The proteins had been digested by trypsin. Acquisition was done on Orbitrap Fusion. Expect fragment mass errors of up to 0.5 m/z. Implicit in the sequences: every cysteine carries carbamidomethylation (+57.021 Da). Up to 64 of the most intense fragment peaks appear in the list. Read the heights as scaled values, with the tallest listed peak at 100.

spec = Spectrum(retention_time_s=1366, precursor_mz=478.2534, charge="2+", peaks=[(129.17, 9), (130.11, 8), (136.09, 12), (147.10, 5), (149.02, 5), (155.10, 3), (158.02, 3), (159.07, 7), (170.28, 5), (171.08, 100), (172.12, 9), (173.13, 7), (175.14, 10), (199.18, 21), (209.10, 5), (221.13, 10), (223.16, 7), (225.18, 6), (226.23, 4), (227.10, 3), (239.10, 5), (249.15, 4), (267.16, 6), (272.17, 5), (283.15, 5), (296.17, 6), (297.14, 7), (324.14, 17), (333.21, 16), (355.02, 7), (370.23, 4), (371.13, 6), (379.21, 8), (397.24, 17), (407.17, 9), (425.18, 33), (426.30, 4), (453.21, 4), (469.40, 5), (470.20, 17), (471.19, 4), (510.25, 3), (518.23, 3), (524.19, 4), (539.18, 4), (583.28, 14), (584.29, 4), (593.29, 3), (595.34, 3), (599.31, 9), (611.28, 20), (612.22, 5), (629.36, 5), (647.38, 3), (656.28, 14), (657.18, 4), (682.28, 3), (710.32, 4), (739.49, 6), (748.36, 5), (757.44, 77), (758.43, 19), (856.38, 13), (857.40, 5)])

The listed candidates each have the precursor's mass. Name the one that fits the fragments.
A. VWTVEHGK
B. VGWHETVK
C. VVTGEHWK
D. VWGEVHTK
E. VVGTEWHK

C, that is, VVTGEHWK. The b and y ions that match come to 3 for A, 4 for B, 9 for C, 3 for D and 7 for E.

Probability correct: 0.99
Peak labels:
- a2, 171.08
- y6, 757.44
- b2, 199.18
- y6 iso1, 758.43
- y3, 470.20
- y2, 333.21
- y5, 656.28
- y7, 856.38
- y4, 599.31
- y1-H2O, 129.17
- W immonium, 159.07
- y1, 147.10
- a3, 272.17
- y7 iso1, 857.40
- y5 iso1, 657.18
- y3 iso1, 471.19
- y3-NH3, 453.21